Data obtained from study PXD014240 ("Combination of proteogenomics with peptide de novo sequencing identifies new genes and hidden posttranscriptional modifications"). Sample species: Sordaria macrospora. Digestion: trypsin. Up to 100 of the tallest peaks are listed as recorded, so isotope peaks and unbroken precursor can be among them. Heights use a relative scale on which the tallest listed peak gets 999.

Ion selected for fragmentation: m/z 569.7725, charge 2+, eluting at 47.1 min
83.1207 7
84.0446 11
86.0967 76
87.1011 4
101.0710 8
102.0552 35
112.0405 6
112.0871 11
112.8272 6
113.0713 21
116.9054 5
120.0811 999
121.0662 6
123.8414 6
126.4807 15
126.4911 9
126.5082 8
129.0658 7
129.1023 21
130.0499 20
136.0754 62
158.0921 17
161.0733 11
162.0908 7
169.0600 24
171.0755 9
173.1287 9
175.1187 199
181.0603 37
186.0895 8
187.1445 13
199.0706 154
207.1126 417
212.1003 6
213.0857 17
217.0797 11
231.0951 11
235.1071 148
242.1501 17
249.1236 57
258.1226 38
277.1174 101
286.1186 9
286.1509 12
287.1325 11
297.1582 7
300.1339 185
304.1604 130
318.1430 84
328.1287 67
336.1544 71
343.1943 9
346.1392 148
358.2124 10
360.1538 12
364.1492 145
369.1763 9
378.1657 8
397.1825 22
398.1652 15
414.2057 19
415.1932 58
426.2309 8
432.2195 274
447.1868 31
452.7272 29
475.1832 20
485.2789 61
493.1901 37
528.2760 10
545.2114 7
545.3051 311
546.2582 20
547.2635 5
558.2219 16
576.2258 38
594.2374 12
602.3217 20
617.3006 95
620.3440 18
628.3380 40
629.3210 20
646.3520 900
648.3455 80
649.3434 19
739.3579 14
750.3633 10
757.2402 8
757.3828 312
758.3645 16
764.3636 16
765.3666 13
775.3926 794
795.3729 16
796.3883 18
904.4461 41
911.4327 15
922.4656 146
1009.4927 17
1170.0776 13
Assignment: (+42.01)-SSFETLQER (99%)
Modified residues: acetylation on the N-terminus
Theoretical neutral mass: 1137.5302 Da
Precursor mass error: +0.2 ppm
Matched intensity: 83%
Backbone bonds with an ion: 8 of 8
Protein: Sec20 C-terminal domain-containing protein (SMACR_00227, A0A8S9A6P4)
Measured neutral mass: 1137.530 Da
Residues the ladder does not order: none
Peaks accounted for: 84.04 = Imm-E-H2O | 86.10 = Imm-L/I | 87.10 = Imm-L/I iso1 | 101.07 = Imm-Q | 102.06 = a1+ | 112.09 = Imm-R-NH3 | 120.08 = Imm-F | 130.05 = b1+ | 158.09 = y1-NH3+ | 175.12 = y1+ | 199.07 = b2-H2O+ | 207.11 = SF-CO internal | 213.09 = ET-H2O internal | 217.08 = b2+ | 231.10 = ET internal | 235.11 = SF internal | 242.15 = LQ internal | 249.12 = FE-CO internal | 277.12 = FE internal | 286.15 = y2-H2O+ | 287.13 = y2-NH3+ | 304.16 = y2+ | 336.15 = a3+ | 343.19 = TLQ internal | 346.14 = b3-H2O+ | 360.15 = FET-H2O internal | 364.15 = b3+ | 378.17 = FET internal | 414.21 = y3-H2O+ | 415.19 = y3-NH3+ | 432.22 = y3+ | 452.73 = y7-H2O++ | 475.18 = b4-H2O+ | 493.19 = b4+ | 528.28 = y4-NH3+ | 545.31 = y4+ | 576.23 = b5-H2O+ | 594.24 = b5+ | 628.34 = y5-H2O+ | 629.32 = y5-NH3+ | 646.35 = y5+ | 757.38 = y6-H2O+ | 758.36 = y6-NH3+ | 775.39 = y6+ | 904.45 = y7-H2O+ | 922.47 = y7+ | 1009.49 = y8+